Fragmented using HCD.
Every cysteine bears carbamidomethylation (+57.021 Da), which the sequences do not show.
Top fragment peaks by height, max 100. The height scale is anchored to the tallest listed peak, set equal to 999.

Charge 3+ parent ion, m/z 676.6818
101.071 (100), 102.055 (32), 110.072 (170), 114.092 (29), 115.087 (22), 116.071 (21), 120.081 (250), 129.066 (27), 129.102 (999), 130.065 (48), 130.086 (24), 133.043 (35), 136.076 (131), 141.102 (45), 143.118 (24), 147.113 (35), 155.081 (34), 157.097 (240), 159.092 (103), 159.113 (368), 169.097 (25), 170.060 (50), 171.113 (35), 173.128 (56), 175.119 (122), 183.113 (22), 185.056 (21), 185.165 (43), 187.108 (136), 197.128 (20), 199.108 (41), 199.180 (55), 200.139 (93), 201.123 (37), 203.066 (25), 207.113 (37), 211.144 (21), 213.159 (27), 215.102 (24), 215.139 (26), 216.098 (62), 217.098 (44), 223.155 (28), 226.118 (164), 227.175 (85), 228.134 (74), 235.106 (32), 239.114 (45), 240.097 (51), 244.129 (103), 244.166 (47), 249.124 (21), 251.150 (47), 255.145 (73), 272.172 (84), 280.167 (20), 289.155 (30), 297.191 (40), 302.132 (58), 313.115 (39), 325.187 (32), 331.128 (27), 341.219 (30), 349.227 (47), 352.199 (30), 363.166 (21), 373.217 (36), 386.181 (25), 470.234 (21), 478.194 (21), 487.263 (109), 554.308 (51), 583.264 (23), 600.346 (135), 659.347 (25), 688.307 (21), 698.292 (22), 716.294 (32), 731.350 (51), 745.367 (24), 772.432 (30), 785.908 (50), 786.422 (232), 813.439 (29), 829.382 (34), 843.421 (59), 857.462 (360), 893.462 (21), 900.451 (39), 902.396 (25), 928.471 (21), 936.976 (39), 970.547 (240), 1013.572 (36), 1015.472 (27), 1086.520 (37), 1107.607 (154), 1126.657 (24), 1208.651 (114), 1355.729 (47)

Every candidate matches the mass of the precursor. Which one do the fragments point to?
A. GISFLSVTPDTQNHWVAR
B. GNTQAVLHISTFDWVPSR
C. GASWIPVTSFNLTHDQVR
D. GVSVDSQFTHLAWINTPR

Candidate D, GVSVDSQFTHLAWINTPR.

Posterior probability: 0.99
Ions assigned: 175.119 y1, 272.172 y2, 373.217 y3, 487.263 y4, 600.346 y5, 786.422 y6, 857.462 y7, 970.547 y8, 1107.607 y9, 554.308 y9++, 1208.651 y10, 1355.729 y11, 785.908 y13++, 843.421 y14++, 157.097 b2, 244.129 b3, 255.145 y2-NH3, 470.234 y4-NH3, 226.118 b3-H2O, 325.187 b4-H2O, 129.102 a2, 159.113 int. VS-CO, 169.097 int. VS-H2O, 171.113 int. TP-CO, 185.056 int. DS-H2O, 187.108 int. VS, 199.108 int. TP, 200.139 int. IN-CO, 203.066 int. DS, 215.102 int. VD, 216.098 int. SQ, 223.155 int. HL-CO, 228.134 int. IN, 239.114 int. TH, 249.124 int. FT, 251.150 int. HL, 302.132 int. SVD, 352.199 int. THL, 363.166 int. SQF, 386.181 int. FTH, 478.194 int. DSQF, 101.071 Q immonium, 110.072 H immonium, 120.081 F immonium, 159.092 W immonium